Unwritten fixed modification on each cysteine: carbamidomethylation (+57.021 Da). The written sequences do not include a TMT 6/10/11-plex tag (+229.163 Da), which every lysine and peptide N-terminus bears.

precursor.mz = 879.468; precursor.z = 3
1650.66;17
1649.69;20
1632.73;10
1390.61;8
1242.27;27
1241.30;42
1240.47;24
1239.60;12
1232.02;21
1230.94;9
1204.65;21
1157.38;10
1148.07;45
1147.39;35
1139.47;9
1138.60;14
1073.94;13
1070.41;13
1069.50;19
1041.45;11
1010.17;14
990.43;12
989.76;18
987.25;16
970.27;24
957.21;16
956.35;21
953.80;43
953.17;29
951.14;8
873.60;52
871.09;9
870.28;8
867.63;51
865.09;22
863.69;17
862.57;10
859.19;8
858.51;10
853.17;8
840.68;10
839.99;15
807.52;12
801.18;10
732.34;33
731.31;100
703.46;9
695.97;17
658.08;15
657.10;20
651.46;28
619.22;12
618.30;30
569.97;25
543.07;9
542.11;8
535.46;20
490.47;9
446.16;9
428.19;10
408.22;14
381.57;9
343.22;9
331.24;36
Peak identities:
331.24	y2
343.22	b1
428.19	y3-H2O
446.16	y3
543.07	y4-H2O
618.30	b3
619.22	b3+i
695.97	b10²⁺
731.31	b4
732.34	b4+i
840.68	y15²⁺
865.09	b14-H2O²⁺
873.60	precursor-H2O³⁺
953.80	y17²⁺
956.35	b6
957.21	b6+i
970.27	y8-NH3
987.25	y8
1010.17	y18²⁺
1041.45	y9-NH3 or a7
1069.50	b7
1070.41	b7+i
1073.94	y19²⁺
1138.60	b8-H2O or y20-H2O²⁺
1148.07	y20²⁺
1232.02	b20²⁺
1390.61	b10
1649.69	b13
1650.66	b13+i
Sequence: LFQIPQISYASTAPELSDDRR 0.99
Chemical formula: C114[13C]4H187N30[15N]O37 | Share of listed intensity explained: 53% | Backbone bonds with an ion: 11 of 20 | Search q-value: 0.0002 | Protein match: Metabotropic glutamate receptor 7 (Grm7, Q68ED2) | Residues: 171-191

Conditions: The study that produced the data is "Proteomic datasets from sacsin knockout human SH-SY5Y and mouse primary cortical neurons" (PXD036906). Sample species: Mus musculus. Digestion protease: trypsin. Ion dissociation was performed by CID. Fragment tolerance: 0.5 m/z.